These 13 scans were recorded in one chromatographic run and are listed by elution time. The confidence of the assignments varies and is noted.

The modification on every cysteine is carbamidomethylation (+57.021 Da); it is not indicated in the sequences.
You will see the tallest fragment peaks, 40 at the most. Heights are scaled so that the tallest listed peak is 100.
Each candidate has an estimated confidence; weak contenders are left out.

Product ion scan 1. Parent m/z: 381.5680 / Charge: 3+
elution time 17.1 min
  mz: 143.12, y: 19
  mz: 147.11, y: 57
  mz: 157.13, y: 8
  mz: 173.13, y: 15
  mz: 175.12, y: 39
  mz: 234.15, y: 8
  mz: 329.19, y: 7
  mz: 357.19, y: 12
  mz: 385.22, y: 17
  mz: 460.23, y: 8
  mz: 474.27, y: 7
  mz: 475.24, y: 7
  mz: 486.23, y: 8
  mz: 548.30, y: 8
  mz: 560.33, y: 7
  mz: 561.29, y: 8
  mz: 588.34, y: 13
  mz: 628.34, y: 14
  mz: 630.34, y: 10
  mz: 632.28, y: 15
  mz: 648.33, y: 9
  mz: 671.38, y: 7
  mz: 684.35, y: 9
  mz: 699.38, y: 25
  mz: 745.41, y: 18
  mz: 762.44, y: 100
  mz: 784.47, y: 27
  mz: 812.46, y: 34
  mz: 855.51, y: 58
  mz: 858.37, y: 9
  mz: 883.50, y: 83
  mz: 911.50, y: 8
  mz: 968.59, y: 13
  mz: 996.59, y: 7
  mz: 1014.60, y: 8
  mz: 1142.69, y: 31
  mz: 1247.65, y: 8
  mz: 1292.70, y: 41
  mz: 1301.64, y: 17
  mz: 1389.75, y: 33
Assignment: RAEEK(me)ALAIK [fairly confident, 90%]
Mass error: +0.2 ppm
Ion assignments: 147.11 (y1+); 329.19 (a3+); 357.19 (b3+); 486.23 (b4+); 628.34 (b5+); 671.38 (a6+); 699.38 (b6+); 784.47 (a7+); 812.46 (b7+); 855.51 (a8+); 883.50 (b8+); 968.59 (y9-H2O+); 996.59 (b9+); 1142.69 (precursor+)

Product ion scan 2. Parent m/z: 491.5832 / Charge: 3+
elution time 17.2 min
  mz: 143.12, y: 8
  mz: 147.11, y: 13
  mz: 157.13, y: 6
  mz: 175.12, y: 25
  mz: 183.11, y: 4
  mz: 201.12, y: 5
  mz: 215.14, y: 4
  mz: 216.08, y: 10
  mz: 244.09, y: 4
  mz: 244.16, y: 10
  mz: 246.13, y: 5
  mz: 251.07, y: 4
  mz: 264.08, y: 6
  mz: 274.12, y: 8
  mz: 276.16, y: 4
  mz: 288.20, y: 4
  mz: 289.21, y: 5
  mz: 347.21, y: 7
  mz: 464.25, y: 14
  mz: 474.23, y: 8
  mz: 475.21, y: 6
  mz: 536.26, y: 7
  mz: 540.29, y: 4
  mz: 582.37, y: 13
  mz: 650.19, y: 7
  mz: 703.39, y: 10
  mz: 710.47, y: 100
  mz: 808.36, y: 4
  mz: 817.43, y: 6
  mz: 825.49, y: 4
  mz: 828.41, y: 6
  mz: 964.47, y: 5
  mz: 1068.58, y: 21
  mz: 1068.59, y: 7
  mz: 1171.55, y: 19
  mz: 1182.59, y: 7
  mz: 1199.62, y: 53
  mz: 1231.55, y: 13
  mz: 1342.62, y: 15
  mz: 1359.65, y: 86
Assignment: ICMNEDPAK(me)RPK [leaning, 70%] or ICMNEDPAKR(me)PK [doubtful, 10%] or another sequence or form [doubtful, 20%]
The site of the modification is ambiguous.
Ion assignments (best match): 147.11 (y1+); 244.09 (NE internal); 244.16 (y2+); 246.13 (a2+); 274.12 (b2+); 710.47 (y6+); 825.49 (y7+); 1068.58 (y9+); 1182.59 (y10-NH3+); 1199.62 (y10+); 1342.62 (y11-NH3+); 1359.65 (y11+)

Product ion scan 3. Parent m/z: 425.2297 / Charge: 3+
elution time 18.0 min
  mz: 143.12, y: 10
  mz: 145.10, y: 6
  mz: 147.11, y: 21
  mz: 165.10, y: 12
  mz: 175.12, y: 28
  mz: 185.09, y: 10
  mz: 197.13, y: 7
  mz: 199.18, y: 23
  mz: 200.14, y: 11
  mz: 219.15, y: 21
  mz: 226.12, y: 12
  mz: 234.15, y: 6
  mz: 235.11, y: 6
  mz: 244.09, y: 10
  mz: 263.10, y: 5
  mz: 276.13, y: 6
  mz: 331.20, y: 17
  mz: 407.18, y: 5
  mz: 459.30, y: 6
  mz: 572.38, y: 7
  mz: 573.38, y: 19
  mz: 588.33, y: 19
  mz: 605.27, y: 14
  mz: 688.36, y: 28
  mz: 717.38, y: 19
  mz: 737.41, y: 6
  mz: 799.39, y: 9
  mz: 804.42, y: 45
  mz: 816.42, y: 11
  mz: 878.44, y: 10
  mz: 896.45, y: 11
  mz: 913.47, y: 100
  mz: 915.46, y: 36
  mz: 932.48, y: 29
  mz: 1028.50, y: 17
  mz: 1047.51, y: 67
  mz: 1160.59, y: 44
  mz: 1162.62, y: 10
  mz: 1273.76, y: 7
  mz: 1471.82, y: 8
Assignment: ILDQSEAEK(me)AR [leaning, 65%] or ILDQSE(me)AEKAR [doubtful, 10%] or ILDQSEAE(me)KAR [doubtful, 10%] or another sequence or form [doubtful, 15%]
The site of the modification is ambiguous.
Ion assignments (best match): 175.12 (y1+); 199.18 (a2+); 804.42 (y7+); 915.46 (y8-NH3+); 932.48 (y8+); 1047.51 (y9+); 1160.59 (y10+)

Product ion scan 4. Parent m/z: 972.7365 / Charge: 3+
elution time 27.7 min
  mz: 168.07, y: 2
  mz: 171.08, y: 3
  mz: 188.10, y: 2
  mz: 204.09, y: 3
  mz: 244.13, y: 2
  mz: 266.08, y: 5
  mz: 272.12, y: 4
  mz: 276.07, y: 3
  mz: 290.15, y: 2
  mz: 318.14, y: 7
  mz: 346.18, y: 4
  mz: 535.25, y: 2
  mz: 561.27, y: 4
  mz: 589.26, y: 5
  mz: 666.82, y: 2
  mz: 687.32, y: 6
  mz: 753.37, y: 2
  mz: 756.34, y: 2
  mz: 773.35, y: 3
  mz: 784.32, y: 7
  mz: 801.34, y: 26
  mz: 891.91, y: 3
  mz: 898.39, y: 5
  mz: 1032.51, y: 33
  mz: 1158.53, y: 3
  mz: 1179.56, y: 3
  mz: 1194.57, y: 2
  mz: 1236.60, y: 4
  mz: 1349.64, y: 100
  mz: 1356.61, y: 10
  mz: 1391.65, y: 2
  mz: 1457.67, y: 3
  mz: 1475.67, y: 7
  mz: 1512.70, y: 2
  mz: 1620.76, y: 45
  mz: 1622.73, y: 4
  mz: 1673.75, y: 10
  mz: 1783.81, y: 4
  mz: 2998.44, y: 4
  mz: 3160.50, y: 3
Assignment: QRQCNNPPPQN(deam)GGSPCSGPASETLDCS [tentative, 40%] or another sequence or form [tentative, 60%]
Ion assignments: 266.08 (y2+); 773.35 (a6+); 784.32 (b6-NH3+); 801.34 (b6+); 898.39 (b7+)

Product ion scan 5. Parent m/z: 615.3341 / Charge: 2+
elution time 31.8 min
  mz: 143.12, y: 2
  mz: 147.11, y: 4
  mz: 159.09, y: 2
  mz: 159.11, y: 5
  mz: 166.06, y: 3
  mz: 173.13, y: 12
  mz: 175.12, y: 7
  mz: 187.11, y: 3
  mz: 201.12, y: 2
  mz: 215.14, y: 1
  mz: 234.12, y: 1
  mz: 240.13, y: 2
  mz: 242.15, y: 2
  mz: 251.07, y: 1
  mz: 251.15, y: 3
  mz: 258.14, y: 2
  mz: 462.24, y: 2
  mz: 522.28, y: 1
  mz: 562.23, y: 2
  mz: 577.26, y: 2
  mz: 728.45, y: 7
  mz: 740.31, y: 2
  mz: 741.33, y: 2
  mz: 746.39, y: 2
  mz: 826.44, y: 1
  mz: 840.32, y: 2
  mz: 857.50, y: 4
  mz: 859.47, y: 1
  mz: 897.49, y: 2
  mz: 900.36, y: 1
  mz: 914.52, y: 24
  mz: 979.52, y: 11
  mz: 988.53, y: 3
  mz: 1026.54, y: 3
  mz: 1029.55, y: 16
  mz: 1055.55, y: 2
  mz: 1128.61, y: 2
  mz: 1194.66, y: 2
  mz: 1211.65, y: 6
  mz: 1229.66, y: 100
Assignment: TVDGPSGK(me)LWR [leaning, 80%] or another sequence or form [doubtful, 20%]
Ion assignments: 159.09 (imm. W); 173.13 (a2+); 175.12 (y1+); 201.12 (b2+); 857.50 (y7+); 897.49 (y8-NH3+); 914.52 (y8+); 1029.55 (y9+); 1055.55 (b10+); 1128.61 (y10+); 1229.66 (precursor+)

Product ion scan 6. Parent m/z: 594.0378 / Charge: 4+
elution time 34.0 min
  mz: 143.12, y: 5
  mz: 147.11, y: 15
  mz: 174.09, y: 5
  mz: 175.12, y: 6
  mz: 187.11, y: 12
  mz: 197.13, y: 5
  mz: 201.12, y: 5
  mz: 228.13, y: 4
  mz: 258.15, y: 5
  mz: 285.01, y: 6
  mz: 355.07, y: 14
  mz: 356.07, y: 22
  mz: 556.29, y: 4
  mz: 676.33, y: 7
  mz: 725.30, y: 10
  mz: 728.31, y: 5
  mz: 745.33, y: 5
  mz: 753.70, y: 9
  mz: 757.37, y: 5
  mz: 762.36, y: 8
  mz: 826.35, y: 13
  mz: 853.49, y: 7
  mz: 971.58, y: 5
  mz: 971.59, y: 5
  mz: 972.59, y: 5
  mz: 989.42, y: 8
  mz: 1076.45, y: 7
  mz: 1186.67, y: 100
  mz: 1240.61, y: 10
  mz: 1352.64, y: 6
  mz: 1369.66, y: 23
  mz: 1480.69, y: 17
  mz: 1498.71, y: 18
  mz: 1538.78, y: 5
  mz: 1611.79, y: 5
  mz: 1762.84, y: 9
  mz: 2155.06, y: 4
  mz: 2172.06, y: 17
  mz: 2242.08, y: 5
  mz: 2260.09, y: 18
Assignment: NSFREQLEEEEEAK(me)HNLEK [leaning, 80%] or another sequence or form [doubtful, 20%]
Ion assignments: 147.11 (y1+); 174.09 (a2+); 258.15 (y2-H2O+); 556.29 (y9++); 676.33 (y11-H2O++); 745.33 (b6-NH3+); 753.70 (y18+++); 762.36 (b6+); 853.49 (y7+); 1240.61 (y10+); 1352.64 (y11-NH3+); 1369.66 (y11+); 1480.69 (y12-H2O+); 1498.71 (y12+); 1611.79 (y13+); 2155.06 (y17-NH3+); 2172.06 (y17+); 2242.08 (y18-NH3+)

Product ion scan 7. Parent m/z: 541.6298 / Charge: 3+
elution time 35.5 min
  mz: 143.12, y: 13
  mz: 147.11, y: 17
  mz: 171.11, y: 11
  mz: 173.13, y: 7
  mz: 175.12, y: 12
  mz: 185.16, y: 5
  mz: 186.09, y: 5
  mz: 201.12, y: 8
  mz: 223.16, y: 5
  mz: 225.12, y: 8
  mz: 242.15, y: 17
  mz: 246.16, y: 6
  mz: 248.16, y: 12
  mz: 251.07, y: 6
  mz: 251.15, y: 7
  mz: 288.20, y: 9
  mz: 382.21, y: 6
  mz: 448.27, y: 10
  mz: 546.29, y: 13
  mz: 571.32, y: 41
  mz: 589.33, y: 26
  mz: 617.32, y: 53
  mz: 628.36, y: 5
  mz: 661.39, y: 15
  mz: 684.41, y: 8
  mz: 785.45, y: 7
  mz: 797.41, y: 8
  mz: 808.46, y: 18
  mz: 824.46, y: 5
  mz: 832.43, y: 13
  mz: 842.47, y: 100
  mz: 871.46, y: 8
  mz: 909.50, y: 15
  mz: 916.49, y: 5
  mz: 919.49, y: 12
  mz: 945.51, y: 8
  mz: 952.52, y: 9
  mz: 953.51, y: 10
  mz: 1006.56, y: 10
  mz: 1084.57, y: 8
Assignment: TK(me)STGGAPTFNVTVTK [leaning, 80%] or another sequence or form [doubtful, 20%]
Ion assignments: 147.11 (y1+); 186.09 (GGA internal); 248.16 (y2+); 448.27 (y4+); 546.29 (b6+); 589.33 (a7+); 617.32 (b7+); 661.39 (y6+); 797.41 (b9-H2O+); 808.46 (y7+); 909.50 (y8+); 1006.56 (y9+)

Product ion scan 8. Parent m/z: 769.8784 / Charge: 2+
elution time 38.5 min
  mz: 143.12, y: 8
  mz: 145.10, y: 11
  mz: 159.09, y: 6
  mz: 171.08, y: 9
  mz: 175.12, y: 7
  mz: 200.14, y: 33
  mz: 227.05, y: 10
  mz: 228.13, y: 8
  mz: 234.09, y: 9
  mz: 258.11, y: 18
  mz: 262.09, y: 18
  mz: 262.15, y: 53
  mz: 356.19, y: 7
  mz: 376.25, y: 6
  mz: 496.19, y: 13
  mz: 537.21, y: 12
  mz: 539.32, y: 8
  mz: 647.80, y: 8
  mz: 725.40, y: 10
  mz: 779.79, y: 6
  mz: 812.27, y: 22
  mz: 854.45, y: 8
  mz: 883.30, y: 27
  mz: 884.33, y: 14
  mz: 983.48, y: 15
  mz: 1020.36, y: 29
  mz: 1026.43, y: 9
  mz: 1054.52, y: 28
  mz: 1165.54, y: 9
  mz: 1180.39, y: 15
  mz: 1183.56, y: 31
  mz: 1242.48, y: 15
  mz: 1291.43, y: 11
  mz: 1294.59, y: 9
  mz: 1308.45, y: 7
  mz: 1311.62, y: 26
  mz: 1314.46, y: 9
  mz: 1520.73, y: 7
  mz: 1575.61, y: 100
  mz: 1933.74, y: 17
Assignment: NLQEAEEWYKSK(me) [tentative, 55%] or NLQEAEEWYK(me)SK [doubtful, 35%]
The site of the modification is ambiguous.
Ion assignments (best match): 143.12 (y1-H2O+); 159.09 (imm. W); 200.14 (a2+); 228.13 (b2+); 356.19 (b3+); 376.25 (y3+); 539.32 (y4+); 647.80 (y10-NH3++); 725.40 (y5+); 854.45 (y6+); 983.48 (y7+); 1054.52 (y8+); 1165.54 (y9-H2O+); 1183.56 (y9+); 1294.59 (y10-NH3+); 1311.62 (y10+)

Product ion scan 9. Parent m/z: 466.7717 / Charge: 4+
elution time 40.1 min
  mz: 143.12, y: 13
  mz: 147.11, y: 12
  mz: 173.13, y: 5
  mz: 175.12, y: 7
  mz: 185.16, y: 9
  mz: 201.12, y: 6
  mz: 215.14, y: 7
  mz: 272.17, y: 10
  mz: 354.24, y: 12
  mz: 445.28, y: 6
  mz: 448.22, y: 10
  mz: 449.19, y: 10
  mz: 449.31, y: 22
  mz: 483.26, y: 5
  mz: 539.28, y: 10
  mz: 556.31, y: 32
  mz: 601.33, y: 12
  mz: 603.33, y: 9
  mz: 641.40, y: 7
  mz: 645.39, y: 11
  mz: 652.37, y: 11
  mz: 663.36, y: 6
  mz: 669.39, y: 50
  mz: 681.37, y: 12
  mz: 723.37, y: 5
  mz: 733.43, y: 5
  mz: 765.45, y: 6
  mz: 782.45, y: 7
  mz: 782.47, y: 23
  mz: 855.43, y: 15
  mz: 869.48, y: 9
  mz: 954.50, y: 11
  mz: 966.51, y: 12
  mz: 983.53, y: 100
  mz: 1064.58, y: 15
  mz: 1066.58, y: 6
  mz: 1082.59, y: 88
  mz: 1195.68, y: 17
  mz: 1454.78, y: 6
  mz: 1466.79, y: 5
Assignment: KGLEQLLVGGSHLK(me)ENK [leaning, 75%] or KGLEQLLVGGSHLKE(me)NK [doubtful, 10%] or another sequence or form [doubtful, 15%]
The site of the modification is ambiguous.
Ion assignments (best match): 147.11 (y1+); 483.26 (y9-H2O++); 539.28 (b5-NH3+); 556.31 (b5+); 601.33 (b12-H2O++); 641.40 (a6+); 645.39 (y5+); 652.37 (b6-NH3+); 669.39 (b6+); 765.45 (b7-NH3+); 782.45 (y6+); 782.47 (b7+); 869.48 (y7+); 966.51 (y9-NH3+); 983.53 (y9+); 1064.58 (y10-H2O+); 1082.59 (y10+); 1195.68 (y11+)

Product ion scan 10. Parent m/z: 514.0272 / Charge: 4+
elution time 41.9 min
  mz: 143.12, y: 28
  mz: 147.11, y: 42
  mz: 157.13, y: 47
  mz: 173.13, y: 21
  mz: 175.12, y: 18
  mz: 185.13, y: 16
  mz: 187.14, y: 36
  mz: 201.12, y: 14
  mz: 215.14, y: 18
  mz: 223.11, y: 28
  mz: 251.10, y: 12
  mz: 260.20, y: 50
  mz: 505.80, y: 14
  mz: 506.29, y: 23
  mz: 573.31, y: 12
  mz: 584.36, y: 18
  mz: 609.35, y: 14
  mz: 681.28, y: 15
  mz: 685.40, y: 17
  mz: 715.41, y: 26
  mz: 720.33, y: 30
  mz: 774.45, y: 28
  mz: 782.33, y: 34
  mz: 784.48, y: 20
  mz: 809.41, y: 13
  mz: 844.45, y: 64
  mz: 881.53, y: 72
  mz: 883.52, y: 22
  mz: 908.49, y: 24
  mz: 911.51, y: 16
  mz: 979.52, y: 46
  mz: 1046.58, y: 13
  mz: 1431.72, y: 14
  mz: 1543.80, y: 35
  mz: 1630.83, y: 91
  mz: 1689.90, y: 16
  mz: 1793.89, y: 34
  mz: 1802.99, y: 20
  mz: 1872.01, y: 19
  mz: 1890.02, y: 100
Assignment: YSLIK(me)GNFHAVYRDDLK [leaning, 80%] or another sequence or form [doubtful, 20%]
Ion assignments: 147.11 (y1+); 223.11 (a2+); 251.10 (b2+); 260.20 (y2+); 573.31 (b10++); 809.41 (y6+); 908.49 (y7+); 979.52 (y8+); 1689.90 (y14+); 1793.89 (b15+); 1802.99 (y15+); 1872.01 (y16-H2O+); 1890.02 (y16+)

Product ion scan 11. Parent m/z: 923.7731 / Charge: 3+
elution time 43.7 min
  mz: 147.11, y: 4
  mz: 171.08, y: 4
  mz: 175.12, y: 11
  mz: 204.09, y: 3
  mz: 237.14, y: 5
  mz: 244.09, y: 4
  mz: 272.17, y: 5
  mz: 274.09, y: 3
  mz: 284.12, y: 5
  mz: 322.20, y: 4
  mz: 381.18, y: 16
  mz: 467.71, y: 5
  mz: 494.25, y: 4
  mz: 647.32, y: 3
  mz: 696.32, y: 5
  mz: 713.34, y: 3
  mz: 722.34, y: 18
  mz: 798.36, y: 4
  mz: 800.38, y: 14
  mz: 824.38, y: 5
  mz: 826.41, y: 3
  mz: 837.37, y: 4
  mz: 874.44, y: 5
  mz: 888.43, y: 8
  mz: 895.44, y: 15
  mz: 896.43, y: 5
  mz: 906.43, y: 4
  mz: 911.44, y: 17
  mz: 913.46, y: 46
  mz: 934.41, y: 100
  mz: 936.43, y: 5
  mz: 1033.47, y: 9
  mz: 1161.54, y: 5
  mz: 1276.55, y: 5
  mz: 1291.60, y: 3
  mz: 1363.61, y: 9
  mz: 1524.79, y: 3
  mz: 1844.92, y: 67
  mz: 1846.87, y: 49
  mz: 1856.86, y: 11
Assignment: EGVQK(me)EDIPPADLSDQVPDTESETR [doubtful, 30%] or another sequence or form [leaning, 70%]
Ion assignments: 175.12 (y1+); 244.09 (DQ internal); 284.12 (PAD internal); 381.18 (PPAD internal); 467.71 (y8++); 647.32 (b12++); 722.34 (y6+); 800.38 (b7+); 837.37 (y7+); 895.44 (b8-H2O+); 896.43 (b8-NH3+); 913.46 (b8+); 934.41 (y8+); 1033.47 (y9+); 1161.54 (y10+); 1276.55 (y11+); 1363.61 (y12+); 1856.86 (y17+)

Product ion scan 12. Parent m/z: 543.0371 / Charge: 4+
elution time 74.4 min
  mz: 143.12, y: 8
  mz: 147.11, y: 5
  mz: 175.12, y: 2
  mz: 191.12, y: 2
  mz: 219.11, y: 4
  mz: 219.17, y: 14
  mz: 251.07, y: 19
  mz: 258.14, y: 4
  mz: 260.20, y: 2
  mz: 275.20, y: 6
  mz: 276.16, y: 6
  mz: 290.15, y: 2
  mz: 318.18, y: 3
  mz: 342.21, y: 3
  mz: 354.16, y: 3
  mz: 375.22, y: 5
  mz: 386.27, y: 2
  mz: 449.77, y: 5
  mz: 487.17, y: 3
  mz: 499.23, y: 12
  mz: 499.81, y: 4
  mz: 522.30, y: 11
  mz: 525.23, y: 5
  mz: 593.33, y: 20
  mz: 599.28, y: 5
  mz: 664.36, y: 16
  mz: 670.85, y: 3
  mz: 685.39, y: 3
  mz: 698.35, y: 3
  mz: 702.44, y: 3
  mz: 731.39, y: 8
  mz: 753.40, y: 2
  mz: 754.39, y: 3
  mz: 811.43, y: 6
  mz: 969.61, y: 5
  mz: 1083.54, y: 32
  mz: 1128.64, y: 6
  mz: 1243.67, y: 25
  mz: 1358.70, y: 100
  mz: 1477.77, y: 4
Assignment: ATK(me)EQLK(me)AVMDDFAAFVEK [leaning, 70%] or ATKE(me)QLK(me)AVMDDFAAFVEK [doubtful, 10%] or another sequence or form [doubtful, 20%]
The site of the modification is ambiguous.
Ion assignments (best match): 147.11 (y1+); 191.12 (FA-CO internal); 219.11 (FA internal); 258.14 (y2-H2O+); 276.16 (y2+); 290.15 (FAA internal); 318.18 (AFV internal); 375.22 (y3+); 449.77 (b8++); 522.30 (y4+); 593.33 (y5+); 664.36 (y6+); 670.85 (b12-H2O++); 685.39 (b6+); 753.40 (b13++); 811.43 (y7+); 1128.64 (b10+); 1243.67 (b11+); 1358.70 (b12+)

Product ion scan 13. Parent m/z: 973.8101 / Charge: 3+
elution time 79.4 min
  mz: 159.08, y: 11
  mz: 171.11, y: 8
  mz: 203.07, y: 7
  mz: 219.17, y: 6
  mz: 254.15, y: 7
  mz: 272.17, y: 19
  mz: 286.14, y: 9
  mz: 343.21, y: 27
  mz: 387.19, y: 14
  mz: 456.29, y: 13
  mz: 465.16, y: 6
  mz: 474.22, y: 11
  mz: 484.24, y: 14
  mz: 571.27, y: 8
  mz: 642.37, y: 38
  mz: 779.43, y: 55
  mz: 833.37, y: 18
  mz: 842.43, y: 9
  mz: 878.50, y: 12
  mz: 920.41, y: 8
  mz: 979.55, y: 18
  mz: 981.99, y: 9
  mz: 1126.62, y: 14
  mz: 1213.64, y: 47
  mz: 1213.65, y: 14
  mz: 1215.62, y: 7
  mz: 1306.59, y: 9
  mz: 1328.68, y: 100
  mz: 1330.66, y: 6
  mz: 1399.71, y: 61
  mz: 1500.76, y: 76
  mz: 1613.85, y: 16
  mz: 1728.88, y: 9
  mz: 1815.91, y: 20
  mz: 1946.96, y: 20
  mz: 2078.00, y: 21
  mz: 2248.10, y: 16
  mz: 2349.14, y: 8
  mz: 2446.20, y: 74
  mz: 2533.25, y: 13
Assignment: TGLDSPTGIDFSDITAN(deam)SFTVHWIAPR [confident, 99%]
Mass error: -0.1 ppm
Ion assignments: 159.08 (b2+); 171.11 (GL internal); 203.07 (DS internal); 254.15 (b3-H2O+); 272.17 (y2+); 286.14 (GLD internal); 343.21 (y3+); 387.19 (b4+); 456.29 (y4+); 465.16 (DFSD internal); 474.22 (b5+); 484.24 (PTGID internal); 571.27 (b6+); 642.37 (y5+); 779.43 (y6+); 842.43 (b9+); 878.50 (y7+); 979.55 (y8+); 981.99 (y17++); 1126.62 (y9+); 1213.65 (y10+); 1306.59 (b13+); 1328.68 (y11+); 1399.71 (y12+); 1500.76 (y13+); 1613.85 (y14+); 1728.88 (y15+); 1815.91 (y16+); 2078.00 (y18+); 2248.10 (y20+); 2349.14 (y21+); 2446.20 (y22+); 2533.25 (y23+)

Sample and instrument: The sample material stems from Homo sapiens. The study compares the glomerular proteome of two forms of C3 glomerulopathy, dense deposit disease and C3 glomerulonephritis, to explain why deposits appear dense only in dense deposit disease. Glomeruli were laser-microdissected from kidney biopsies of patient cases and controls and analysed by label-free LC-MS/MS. Experimental condition: material: laser-microdissected glomeruli (FFPE kidney biopsy); clinical group: C3 glomerulonephritis. Cleaved with trypsin.